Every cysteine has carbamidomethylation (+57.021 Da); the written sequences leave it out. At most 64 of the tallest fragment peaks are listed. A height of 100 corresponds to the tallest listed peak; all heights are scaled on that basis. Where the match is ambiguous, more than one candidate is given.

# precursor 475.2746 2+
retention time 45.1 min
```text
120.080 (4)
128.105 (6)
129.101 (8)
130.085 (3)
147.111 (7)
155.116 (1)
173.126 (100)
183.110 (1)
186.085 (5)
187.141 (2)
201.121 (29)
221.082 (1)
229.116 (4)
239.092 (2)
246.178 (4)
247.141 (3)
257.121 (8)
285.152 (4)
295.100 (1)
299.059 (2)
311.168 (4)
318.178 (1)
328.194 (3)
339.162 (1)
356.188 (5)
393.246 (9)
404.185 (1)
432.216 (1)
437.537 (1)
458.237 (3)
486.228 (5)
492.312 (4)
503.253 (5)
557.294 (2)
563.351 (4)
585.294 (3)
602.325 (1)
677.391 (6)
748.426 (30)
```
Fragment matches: 173.13 = a2, 748.43 = y7, 201.12 = b2, 393.25 = y3, 129.10 = y1-H2O, 257.12 = int(ANA), 147.11 = y1, 677.39 = y6, 356.19 = int(VANA), 186.09 = int(AN), 246.18 = y2, 492.31 = y4, 120.08 = immonium F, 285.15 = int(VAN), 563.35 = y5, 247.14 = int(VF), 130.09 = y1-NH3, 432.22 = int(NAVF), 318.18 = int(AVF), 183.11 = b2-H2O
Candidate sequences: {"TVANAVFVK picked at isotope +1": 0.90}
Molecular formula: C44H73N11O12; Calculated mass: 947.5440 Da; Intensity explained: 83%; Species: Homo sapiens; Neutral mass: 948.535 Da (M+1 peak); Order taken from the database: T1-V2

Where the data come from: Biological source: Homo sapiens. Peptide fragmentation: HCD.